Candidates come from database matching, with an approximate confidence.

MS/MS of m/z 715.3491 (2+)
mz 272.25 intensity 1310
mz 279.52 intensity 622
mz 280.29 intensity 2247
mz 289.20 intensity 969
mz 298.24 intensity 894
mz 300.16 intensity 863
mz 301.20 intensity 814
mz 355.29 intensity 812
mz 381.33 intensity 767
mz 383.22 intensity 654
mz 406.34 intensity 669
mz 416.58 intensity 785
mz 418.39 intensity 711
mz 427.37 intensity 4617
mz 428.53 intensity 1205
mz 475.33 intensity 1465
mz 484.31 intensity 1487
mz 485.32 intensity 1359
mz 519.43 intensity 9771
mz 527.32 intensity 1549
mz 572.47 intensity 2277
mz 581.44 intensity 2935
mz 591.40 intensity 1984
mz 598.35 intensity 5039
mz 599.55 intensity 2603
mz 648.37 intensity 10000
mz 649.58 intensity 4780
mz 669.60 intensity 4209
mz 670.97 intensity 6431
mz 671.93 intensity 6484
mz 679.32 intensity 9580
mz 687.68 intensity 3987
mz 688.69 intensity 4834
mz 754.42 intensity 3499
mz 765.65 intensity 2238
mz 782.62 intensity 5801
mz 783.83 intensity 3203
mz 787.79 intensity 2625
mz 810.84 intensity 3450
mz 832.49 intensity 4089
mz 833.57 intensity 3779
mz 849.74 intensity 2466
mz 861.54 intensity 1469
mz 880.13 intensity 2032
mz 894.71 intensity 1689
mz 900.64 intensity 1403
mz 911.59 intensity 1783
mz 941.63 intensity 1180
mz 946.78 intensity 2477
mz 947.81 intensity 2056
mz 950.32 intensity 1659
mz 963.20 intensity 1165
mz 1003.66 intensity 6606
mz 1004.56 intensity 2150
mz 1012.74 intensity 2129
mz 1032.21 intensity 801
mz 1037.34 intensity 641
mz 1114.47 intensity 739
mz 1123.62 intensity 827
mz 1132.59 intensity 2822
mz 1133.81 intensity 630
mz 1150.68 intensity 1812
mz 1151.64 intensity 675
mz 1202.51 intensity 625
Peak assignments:
* 289.20 = y2 +NR
* 418.39 = y3 +E
* 519.43 = y4 +T
* 648.37 = y5 +E
* 832.49 = y7 +LA
* 946.78 = y8 +N
* 1003.66 = y9 +G
* 1132.59 = y10 +E
* 298.24 = b3 +(+26.02)-ASL
* 427.37 = b4 +E
* 484.31 = b5 +G
* 598.35 = b6 +N
* 782.62 = b8 +LA
* 911.59 = b9 +E
* 1012.74 = b10 +T
* 272.25 = y2-NH3
* 1114.47 = y10-H2O
* 280.29 = b3-H2O
* 581.44 = b6-NH3
* 765.65 = b8-NH3
* 1123.62 = b11-H2O
* 428.53 = b4 M+1
* 1004.56 = y9 M+1
Leading candidate: (+26.02)-ASLEGNLAETENR, 0.85
Mods: an acetaldehyde adduct on the N-terminus | Calculated monoisotopic mass: 1428.6845 Da | Precursor mass error: -0.6 ppm | Share of listed intensity explained: 44% | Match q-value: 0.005 | From protein: Keratin, type I cytoskeletal 17 (KRT17, Q04695) | Measured neutral mass: 1428.684 Da

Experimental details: In terms of species, the sample is from Arabidopsis thaliana. Protease: trypsin. Instrument: LTQ Orbitrap Velos. The fragment scans are low resolution (about ±0.5 m/z).